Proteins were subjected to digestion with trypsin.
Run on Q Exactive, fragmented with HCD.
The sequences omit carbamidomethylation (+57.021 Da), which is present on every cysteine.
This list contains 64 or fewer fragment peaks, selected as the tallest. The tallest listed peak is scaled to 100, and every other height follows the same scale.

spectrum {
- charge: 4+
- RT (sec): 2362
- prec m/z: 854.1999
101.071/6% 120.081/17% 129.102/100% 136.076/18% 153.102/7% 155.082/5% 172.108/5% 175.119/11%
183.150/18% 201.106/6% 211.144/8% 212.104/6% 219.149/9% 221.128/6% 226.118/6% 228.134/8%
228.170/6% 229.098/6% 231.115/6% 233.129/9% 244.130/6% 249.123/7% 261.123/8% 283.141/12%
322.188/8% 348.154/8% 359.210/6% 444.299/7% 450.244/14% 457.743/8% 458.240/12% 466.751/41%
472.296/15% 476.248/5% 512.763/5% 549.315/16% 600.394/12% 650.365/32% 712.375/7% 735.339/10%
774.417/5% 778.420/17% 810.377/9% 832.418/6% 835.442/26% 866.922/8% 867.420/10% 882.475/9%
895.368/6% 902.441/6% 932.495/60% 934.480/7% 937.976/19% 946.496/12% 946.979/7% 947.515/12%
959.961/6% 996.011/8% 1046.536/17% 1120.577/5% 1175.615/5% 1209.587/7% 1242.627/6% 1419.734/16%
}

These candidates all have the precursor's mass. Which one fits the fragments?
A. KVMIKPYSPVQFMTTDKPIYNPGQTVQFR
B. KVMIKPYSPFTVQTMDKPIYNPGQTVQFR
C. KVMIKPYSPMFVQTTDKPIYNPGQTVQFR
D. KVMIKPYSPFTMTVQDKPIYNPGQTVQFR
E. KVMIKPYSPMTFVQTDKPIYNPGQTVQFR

Best fit: E

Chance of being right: 99%
Peak annotations:
- 175.12: y1+
- 322.19: y2+
- 450.24: y3+
- 549.32: y4+
- 650.37: y5+
- 778.42: y6+
- 835.44: y7+
- 932.50: y8+
- 466.75: y8++
- 1046.54: y9+
- 1209.59: y10+
- 1419.73: y12+
- 774.42: y13++
- 946.50: y16++
- 996.01: y17++
- 228.17: b2+
- 359.21: b3+
- 472.30: b4+
- 600.39: b5+
- 1175.62: b10+
- 712.38: b12++
- 457.74: y8-H2O++
- 458.24: y8-NH3++
- 937.98: y16-NH3++
- 211.14: b2-NH3+
- 228.13: b4-NH3++
- 444.30: a4+
- 155.08: internal-PG
- 201.11: internal-PM-CO
- 212.10: internal-NP
- 221.13: internal-TF-CO
- 229.10: internal-PM
- 231.12: internal-VM
- 233.13: internal-PY-CO
- 244.13: internal-DK
- 249.12: internal-TF
- 261.12: internal-PY
- 283.14: internal-PGQ
- 348.15: internal-PYS
- 476.25: internal-KPYS
- 101.07: imm Q
- 120.08: imm F
- 136.08: imm Y